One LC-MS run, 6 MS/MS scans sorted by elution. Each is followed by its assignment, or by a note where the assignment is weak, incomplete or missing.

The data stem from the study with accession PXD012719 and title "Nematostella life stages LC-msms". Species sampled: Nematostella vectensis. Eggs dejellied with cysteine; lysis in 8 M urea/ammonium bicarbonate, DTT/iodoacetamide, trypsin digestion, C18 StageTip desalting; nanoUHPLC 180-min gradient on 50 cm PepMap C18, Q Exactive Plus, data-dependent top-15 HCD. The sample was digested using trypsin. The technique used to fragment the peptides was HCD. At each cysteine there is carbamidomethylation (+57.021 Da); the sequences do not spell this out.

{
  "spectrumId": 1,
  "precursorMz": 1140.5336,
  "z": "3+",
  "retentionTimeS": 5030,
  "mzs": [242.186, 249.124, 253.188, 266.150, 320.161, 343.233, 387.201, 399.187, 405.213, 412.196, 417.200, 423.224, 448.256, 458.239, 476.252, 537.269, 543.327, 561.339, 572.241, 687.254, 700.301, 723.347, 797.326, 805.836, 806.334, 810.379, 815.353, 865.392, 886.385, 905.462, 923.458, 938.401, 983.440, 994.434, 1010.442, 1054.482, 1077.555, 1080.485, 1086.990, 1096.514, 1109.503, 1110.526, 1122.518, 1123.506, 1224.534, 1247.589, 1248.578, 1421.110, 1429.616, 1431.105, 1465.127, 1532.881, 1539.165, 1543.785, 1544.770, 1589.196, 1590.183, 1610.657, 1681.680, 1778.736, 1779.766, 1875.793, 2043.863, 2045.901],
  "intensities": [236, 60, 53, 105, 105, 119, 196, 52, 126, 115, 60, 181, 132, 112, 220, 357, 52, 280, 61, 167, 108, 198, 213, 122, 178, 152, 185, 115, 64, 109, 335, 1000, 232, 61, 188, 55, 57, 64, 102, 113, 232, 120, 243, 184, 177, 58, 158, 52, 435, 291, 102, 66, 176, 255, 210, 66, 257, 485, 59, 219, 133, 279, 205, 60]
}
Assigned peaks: 387.201 [y3 +PDR]; 797.326 [y6 +CSY]; 1010.442 [y8 +NV]; 1109.503 [y9 +V]; 1224.534 [y10 +D]; 1610.657 [y13 +PCE]; 805.836 [y13^2]; 1681.680 [y14 +A]; 1778.736 [y15 +P]; 1875.793 [y16 +P]; 938.401 [y16^2]; 2043.863 [y18 +PA]; 1429.616 [y24^2]; 1465.127 [y25^2 +A]; 1589.196 [y27^2 +TF]; 242.186 [b2 +IK]; 343.233 [b3 +T]; 561.339 [b5 +FA]; 1247.589 [b10]; 1543.785 [b13 +KPA]; 1421.110 [y24-NH3^2]; 543.327 [b5-H2O]; 249.124 [internal-TF]; 266.150 [internal-PAP]; 320.161 [internal-TFA]; 412.196 [internal-PWQ]; 448.256 [internal-KTFA]; 687.254 [internal-PWQCD]; 815.353 [internal-PWQCDK]; 806.334 [y13^2 13C]
Peptide: IKTFAPWQCDKPAPPAPCEDVNVCSYPDR selected as M+1 (confidence 0.99)
Elemental formula: C150H224N40O46S3 | Calculated monoisotopic mass: 3417.5581 Da | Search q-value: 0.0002 | Residues whose order the peaks leave open: I1-K2, P6-D10, P12-A13, P17-E19, N22-V23, C24-Y26, P27-R29

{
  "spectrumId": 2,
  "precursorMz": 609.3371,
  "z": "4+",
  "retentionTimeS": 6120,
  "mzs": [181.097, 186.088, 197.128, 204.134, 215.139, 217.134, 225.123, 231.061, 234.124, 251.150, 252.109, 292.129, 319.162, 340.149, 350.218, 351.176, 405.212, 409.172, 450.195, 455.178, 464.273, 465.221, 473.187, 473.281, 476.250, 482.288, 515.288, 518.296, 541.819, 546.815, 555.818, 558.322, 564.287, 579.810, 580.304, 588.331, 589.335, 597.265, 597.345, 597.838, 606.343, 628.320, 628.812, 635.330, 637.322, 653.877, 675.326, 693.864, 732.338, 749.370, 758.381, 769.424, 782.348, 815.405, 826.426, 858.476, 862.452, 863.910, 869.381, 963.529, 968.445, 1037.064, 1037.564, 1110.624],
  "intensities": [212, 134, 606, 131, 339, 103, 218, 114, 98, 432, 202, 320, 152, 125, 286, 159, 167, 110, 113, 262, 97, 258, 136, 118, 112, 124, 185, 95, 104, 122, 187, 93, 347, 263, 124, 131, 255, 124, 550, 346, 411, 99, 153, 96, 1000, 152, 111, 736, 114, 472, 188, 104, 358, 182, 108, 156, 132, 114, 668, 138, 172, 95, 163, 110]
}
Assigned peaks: 476.250 [y4]; 826.426 [y7 +NVH]; 251.150 [b2 +LH]; 350.218 [b3 +V]; 482.288 [b9^2]; 1110.624 [b10 +F]; 555.818 [b10^2]; 606.343 [b11^2 +T]; 1037.064 [b19^2]; 473.281 [b9-H2O^2]; 546.815 [b10-H2O^2]; 653.877 [b12-H2O^2]; 351.176 [internal-NVH]; 465.221 [internal-NVHN]; 1037.564 [b19^2 13C]
Peptide: LHVKPSISTFTLGQVNVHNPFV (confidence 0.90)
Elemental formula: C113H176N30O30 | Calculated monoisotopic mass: 2433.3169 Da | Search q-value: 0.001 | Residues whose order the peaks leave open: L1-H2, K4-T9, L12-V15, N16-H18, P20-V22

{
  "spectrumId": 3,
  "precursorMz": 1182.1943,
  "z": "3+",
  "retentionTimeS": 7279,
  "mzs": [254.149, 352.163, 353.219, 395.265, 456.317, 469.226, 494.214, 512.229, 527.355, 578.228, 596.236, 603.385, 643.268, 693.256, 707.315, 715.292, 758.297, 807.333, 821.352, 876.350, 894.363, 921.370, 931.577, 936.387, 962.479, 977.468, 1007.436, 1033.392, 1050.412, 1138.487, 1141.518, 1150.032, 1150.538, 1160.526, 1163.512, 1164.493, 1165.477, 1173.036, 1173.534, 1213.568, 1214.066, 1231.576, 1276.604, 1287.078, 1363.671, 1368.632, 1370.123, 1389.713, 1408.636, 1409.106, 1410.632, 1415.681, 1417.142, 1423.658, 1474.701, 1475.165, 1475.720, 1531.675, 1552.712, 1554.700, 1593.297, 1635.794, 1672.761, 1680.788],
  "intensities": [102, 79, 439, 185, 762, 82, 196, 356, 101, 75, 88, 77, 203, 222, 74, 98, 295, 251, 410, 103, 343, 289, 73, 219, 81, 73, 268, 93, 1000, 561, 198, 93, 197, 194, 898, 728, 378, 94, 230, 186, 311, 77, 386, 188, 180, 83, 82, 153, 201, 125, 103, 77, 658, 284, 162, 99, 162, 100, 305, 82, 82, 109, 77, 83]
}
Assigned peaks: 707.315 [y6]; 821.352 [y7 +N]; 936.387 [y8 +D]; 1050.412 [y9 +N]; 1163.512 [y10 +L]; 1276.604 [y11 +I]; 1423.658 [y12 +F]; 1552.712 [y13 +E]; 1680.788 [y14 +K]; 977.468 [y16^2 +IC]; 1213.568 [y20^2]; 1287.078 [y21^2 +F]; 1368.632 [y22^2 +Y]; 1417.142 [y23^2 +P]; 1531.675 [y25^2 +DN]; 352.163 [b3 +FGF]; 596.236 [b5 +ED]; 807.333 [b7 +NP]; 1033.392 [y9-NH3]; 1408.636 [y23-NH3^2]; 578.228 [b5-H2O]; 693.256 [b6-NH3]; 1214.066 [y20^2 13C]
Peptide: FGFEDNPYFTNQEICKEFILNDNGEQMSR selected as M+2 (confidence 0.98)
Elemental formula: C155H224N40O52S2 | Calculated monoisotopic mass: 3541.5555 Da | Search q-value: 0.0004 | Residues whose order the peaks leave open: F1-F3, T10-E13, I14-C15, G24-R29

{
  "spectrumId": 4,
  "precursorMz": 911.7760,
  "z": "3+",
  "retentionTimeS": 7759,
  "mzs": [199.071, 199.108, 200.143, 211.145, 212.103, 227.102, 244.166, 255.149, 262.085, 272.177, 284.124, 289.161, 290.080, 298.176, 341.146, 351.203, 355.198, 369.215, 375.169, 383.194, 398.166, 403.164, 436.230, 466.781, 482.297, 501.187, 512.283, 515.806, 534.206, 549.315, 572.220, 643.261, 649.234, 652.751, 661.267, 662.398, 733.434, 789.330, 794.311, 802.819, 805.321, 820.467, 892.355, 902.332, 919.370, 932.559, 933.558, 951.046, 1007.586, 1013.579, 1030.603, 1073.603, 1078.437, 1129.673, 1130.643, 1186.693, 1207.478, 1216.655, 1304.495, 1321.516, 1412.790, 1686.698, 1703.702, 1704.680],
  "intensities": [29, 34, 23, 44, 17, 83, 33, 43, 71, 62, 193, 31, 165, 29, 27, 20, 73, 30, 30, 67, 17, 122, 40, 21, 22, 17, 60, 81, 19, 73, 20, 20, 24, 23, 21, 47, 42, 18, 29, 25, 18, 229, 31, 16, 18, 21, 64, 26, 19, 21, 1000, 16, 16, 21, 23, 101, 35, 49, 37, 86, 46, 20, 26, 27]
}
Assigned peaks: 289.161 [y3 +GGR]; 436.230 [y4 +F]; 549.315 [y5 +L]; 662.398 [y6 +I]; 733.434 [y7 +A]; 820.467 [y8 +S]; 933.558 [y9 +I]; 1030.603 [y10 +P]; 515.806 [y10^2]; 1129.673 [y11 +V]; 1186.693 [y12 +G]; 1412.790 [y14 +PE]; 290.080 [b2 +CE]; 403.164 [b3 +I]; 534.206 [b4 +M]; 649.234 [b5 +D]; 892.355 [b7 +KD]; 1078.437 [b8 +W]; 1207.478 [b9 +E]; 1321.516 [b10 +N]; 661.267 [b10^2]; 802.819 [b13^2 +PEG]; 1703.702 [b14 +V]; 1013.579 [y10-NH3]; 1304.495 [b10-NH3]; 652.751 [b10-NH3^2]; 794.311 [b13-NH3^2]; 262.085 [a2]; 375.169 [a3]; 199.108 [internal-PE-CO]; 211.145 [internal-PI]; 212.103 [internal-NP]; 227.102 [internal-PE]; 284.124 [internal-PEG]; 298.176 [internal-PIS]; 341.146 [internal-ENP]; 369.215 [internal-PISA]; 383.194 [internal-PEGV]; 398.166 [internal-NPEG]; 482.297 [internal-PISAI]
Peptide: CEIMDKDWENPEGVPISAILFGGR (confidence 0.99)
Elemental formula: C120H185N31O38S2 | Calculated monoisotopic mass: 2732.2938 Da | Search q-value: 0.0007 | Residues whose order the peaks leave open: C1-E2, K6-D7, P11-E12, G22-R24

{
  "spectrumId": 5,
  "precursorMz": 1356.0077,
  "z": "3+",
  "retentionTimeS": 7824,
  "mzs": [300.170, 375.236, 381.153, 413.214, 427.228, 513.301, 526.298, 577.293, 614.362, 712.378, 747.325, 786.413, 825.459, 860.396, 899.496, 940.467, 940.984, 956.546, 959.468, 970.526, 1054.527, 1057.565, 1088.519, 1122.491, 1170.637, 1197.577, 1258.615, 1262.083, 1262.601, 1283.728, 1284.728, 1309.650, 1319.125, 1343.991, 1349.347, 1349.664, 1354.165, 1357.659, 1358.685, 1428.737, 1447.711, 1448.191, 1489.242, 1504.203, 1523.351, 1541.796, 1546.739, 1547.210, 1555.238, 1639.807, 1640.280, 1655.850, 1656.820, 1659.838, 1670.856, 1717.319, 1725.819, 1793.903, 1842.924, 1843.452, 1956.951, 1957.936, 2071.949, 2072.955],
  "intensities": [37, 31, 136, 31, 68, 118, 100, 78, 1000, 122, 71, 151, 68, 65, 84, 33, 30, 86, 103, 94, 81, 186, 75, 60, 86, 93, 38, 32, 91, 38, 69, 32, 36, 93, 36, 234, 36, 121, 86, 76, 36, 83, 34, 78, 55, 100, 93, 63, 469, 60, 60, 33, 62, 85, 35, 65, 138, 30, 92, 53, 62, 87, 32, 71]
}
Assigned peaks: 375.236 [y3 +SIR]; 614.362 [y6 +PAA]; 786.413 [y8 +GD]; 899.496 [y9 +L]; 970.526 [y10 +A]; 1057.565 [y11 +S]; 1170.637 [y12 +L]; 1283.728 [y13 +L]; 1670.856 [y16 +EEE]; 1842.924 [y18 +GD]; 1956.951 [y19 +N]; 2071.949 [y20 +D]; 1354.165 [y26^2]; 381.153 [b4]; 747.325 [b7 +THQ]; 860.396 [b8 +L]; 959.468 [b9 +V]; 1088.519 [b10 +E]; 1258.615 [b12 +GL]; 1357.659 [b13 +V]; 1428.737 [b14 +A]; 1541.796 [b15 +I]; 1655.850 [b16 +N]; 940.467 [b18^2 +HS]; 1054.527 [b20^2 +ID]; 1197.577 [b23^2 +NGD]; 1262.083 [b24^2 +E]; 1504.203 [b28^2]; 1639.807 [b31^2 +SAL]; 1725.819 [b33^2 +GD]; 1309.650 [y25-H2O^2]; 1717.319 [b33-NH3^2]; 1349.347 [prec-H2O^3]; 1349.664 [prec-NH3^3]; 1284.728 [y13 13C]; 2072.955 [y20 13C]
Peptide: HAGDTHQLVEGLVAINHSIDNGDEEELLSALGDPAASIR selected as M+2 (confidence 0.70); or HAGDTHQLVEGLVAINHSIDN[Deamidated]GDEEELLSALGDPAASIR selected as M+1 (confidence 0.25)

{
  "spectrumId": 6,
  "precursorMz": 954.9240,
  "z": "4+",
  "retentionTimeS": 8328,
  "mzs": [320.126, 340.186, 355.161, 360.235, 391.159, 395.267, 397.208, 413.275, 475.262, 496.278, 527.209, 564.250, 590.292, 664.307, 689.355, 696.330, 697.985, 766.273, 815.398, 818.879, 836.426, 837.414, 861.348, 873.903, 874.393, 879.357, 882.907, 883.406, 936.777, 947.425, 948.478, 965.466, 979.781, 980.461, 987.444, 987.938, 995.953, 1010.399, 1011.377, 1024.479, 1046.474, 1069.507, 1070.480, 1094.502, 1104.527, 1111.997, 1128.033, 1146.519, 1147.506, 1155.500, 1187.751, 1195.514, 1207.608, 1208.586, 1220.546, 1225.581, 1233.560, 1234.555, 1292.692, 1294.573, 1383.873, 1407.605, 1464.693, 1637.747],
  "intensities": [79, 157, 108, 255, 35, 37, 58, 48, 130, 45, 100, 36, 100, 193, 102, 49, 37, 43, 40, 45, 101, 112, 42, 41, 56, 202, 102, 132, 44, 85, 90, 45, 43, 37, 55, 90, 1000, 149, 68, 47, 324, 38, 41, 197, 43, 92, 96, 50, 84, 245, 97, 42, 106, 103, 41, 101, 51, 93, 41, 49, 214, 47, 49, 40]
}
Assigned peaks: 360.235 [y3 +KGR]; 475.262 [y4 +D]; 590.292 [y5 +D]; 689.355 [y6 +V]; 836.426 [y7 +F]; 965.466 [y8 +E]; 1094.502 [y9 +E]; 1207.608 [y10 +I]; 1464.693 [y12 +EQ]; 818.879 [y14^2 +GD]; 882.907 [y15^2 +Q]; 947.425 [y16^2 +E]; 995.953 [y17^2 +P]; 664.307 [y17^3]; 1046.474 [y18^2 +T]; 697.985 [y18^3]; 1111.997 [y19^2 +M]; 1155.500 [y20^2 +S]; 1233.560 [y22^2 +GV]; 766.273 [b7]; 879.357 [b8 +I]; 1010.399 [b9 +M]; 1220.546 [b11 +PL]; 873.903 [y15-H2O^2]; 874.393 [y15-NH3^2]; 987.444 [y17-NH3^2]; 1146.519 [y20-H2O^2]; 861.348 [b8-H2O]; 320.126 [internal-DGF]; 340.186 [internal-PLE]; 355.161 [internal-PEQ]; 397.208 [internal-PLEG]; 496.278 [internal-PLEGV]; 527.209 [internal-PEQGD]; 883.406 [y15^2 13C]; 987.938 [y17-NH3^2 13C]
Peptide: AEDGFDMIMPLEGVSMTPEQGDEQIEEFVDDKGR selected as M+2 (confidence 0.99)
Elemental formula: C161H248N40O61S3 | Calculated monoisotopic mass: 3813.6696 Da | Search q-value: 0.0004 | Residues whose order the peaks leave open: A1-M7, P10-L11, G13-V14, G21-D22, E23-Q24, K32-R34